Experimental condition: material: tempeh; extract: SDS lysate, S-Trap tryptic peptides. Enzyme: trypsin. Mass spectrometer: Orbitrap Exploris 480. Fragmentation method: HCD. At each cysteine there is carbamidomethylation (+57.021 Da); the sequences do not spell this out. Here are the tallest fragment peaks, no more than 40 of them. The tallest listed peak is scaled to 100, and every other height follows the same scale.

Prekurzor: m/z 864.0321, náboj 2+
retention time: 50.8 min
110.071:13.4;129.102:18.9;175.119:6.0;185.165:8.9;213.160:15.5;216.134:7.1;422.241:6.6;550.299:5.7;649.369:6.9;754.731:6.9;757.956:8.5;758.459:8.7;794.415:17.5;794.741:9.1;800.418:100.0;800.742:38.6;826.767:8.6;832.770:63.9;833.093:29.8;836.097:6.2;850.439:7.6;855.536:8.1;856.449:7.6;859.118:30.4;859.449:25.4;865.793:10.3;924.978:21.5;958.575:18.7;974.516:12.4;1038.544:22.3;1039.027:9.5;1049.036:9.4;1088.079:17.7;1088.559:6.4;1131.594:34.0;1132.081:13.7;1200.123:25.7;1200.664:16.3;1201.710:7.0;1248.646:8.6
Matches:
  LVVSKNKPLVVQFQK (0.90)
Elemental formula: C81H139N21O20 | Intensity explained: 14% | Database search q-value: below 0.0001 | Neutral mass: 1726.050 Da
Fragment annotation: y1-H2O+ = 129.102; a2+ = 185.165; b2+ = 213.160; y3+ = 422.241; y4+ = 550.299; y5+ = 649.369; y13++ = 757.956; y13++ isotope = 758.459; y8+ = 958.575